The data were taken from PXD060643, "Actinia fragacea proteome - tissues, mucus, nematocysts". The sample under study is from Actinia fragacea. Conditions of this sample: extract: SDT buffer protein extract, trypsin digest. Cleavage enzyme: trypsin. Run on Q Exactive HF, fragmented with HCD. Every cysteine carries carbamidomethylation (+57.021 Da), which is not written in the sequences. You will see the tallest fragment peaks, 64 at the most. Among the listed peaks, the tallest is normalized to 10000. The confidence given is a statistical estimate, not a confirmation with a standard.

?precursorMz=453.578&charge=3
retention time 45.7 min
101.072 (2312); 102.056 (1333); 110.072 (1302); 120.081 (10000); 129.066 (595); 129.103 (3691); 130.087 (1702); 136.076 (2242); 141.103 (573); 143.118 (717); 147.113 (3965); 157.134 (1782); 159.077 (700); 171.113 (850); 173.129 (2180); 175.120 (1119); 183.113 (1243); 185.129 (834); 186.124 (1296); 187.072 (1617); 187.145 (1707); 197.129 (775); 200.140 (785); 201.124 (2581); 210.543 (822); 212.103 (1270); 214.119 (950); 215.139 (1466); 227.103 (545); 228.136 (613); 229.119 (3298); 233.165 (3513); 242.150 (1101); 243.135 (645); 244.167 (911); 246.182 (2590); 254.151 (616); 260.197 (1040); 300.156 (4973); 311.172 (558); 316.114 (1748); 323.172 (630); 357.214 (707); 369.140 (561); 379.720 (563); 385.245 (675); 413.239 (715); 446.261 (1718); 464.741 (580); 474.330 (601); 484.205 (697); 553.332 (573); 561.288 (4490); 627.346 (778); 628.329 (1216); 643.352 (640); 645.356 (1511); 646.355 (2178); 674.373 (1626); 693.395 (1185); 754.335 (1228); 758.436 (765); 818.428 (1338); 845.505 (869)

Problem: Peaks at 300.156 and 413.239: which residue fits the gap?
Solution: The spacing of 113.083 matches leucine or isoleucine (L/I), whose residue mass is 113.084.

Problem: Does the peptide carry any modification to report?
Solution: No, there is none to report.

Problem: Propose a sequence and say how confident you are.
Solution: LDALQGSLDAEVK [0.99]

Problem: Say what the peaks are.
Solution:
- imm(Q), 101.072
- imm(E), 102.056
- y1-H2O, 129.103
- y1-NH3, 130.087
- y1, 147.113
- a2, 201.124
- b2, 229.119
- y2, 246.182
- b3, 300.156
- int. DAE, 316.114
- y3-H2O, 357.214
- a4, 385.245
- b4, 413.239
- y4, 446.261
- y9-H2O 2+, 464.741
- y5, 561.288
- y6, 674.373
- y8, 818.428

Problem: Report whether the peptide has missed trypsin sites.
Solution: Zero missed sites.

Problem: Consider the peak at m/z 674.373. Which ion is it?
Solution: m/z 674.373 = y6; the last 6 residues (LDAEVK), charge 1+.